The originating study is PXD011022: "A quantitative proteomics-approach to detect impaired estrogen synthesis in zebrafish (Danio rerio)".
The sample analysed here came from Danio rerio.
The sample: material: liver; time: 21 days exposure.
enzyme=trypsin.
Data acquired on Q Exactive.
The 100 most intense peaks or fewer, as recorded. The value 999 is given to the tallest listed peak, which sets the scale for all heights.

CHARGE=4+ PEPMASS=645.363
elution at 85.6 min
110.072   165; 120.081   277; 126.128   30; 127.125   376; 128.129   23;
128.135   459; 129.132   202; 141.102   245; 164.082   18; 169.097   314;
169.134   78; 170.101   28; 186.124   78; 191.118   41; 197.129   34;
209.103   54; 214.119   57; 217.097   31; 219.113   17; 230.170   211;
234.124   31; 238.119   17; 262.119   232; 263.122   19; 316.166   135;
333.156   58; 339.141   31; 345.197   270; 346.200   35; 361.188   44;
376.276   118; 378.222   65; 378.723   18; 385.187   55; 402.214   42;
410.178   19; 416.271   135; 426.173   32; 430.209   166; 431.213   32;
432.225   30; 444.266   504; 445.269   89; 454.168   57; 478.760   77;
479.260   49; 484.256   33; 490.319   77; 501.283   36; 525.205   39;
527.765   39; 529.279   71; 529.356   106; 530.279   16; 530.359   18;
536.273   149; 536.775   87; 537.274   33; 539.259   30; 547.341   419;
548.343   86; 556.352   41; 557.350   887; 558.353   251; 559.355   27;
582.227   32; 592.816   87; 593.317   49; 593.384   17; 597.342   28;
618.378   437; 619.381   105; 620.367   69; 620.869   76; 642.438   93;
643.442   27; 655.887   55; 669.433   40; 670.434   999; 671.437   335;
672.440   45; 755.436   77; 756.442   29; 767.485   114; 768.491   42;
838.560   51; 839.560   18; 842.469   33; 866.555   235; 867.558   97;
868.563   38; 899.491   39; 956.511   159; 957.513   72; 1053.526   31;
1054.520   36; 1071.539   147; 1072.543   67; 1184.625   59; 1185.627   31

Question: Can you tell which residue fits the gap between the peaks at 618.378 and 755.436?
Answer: Taking the difference yields 137.058, in agreement with histidine (H), residue mass 137.059.

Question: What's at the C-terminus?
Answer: Lysine (K)

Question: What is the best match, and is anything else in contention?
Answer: (tmt)-DVILPVPAFNVIN(deam)GGSHAGNK(tmt) - near certain

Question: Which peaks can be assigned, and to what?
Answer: 376.276 (y1 +K(tmt)), 490.319 (y2 +N), 547.341 (y3 +G), 618.378 (y4 +A), 755.436 (y5 +H), 378.222 (y5^2+), 842.469 (y6 +S), 899.491 (y7 +G), 956.511 (y8 +G), 478.760 (y8^2+), 1071.539 (y9 +N(deam)), 536.273 (y9^2+), 1184.625 (y10 +I), 592.816 (y10^2+), 345.197 (b1 +(tmt)-D), 444.266 (b2 +V), 557.350 (b3 +I), 670.434 (b4 +L), 767.485 (b5 +P), 866.555 (b6 +V), 1053.526 (y9-18), 1054.520 (y9-17), 527.765 (y9-17^2+), 416.271 (a2), 529.356 (a3), 642.438 (a4), 838.560 (a6), 141.102 (int. PA-28), 169.097 (int. PA), 169.134 (int. PV-28), 186.124 (int. NV-28), 191.118 (int. AF-28), 197.129 (int. PV), 209.103 (int. HA), 214.119 (int. NV), 219.113 (int. AF), 234.124 (int. FN-28), 262.119 (int. FN), 316.166 (int. PAF), 333.156 (int. AFN), 339.141 (int. GGSH), 361.188 (int. FNV), 430.209 (int. PAFN), 432.225 (int. AFNV), 529.279 (int. PAFNV), 110.072 (immonium H), 120.081 (immonium F), 230.170 (whole tag), 126.128 (reporter ion), 127.125 (reporter ion), 128.129 (reporter ion), 128.135 (reporter ion), 129.132 (reporter ion), 170.101 (int. PA isotope), 263.122 (int. FN isotope), 346.200 (b1 isotope), 378.723 (y5^2+ isotope), 431.213 (int. PAFN isotope), 445.269 (b2 isotope), 479.260 (y8^2+ isotope), 530.279 (int. PAFNV isotope), 530.359 (a3 isotope), 536.775 (y9^2+ isotope), 537.274 (y9^2+ 2nd isotope), 548.343 (y3 isotope), 558.353 (b3 isotope), 559.355 (b3 2nd isotope), 593.317 (y10^2+ isotope), 619.381 (y4 isotope), 643.442 (a4 isotope), 671.437 (b4 isotope), 672.440 (b4 2nd isotope), 756.442 (y5 isotope), 768.491 (b5 isotope), 839.560 (a6 isotope), 867.558 (b6 isotope), 868.563 (b6 2nd isotope), 957.513 (y8 isotope), 1072.543 (y9 isotope), 1185.627 (y10 isotope)

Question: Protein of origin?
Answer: Beta-enolase isoform X1 (eno3, A0AC58IJ50), residues 142 to 162; the same sequence is also encoded elsewhere (other genes: 1).

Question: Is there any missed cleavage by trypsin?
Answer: Missed cleavages: none.

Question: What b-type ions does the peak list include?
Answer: b1, b2, b3, b4, b5 and b6.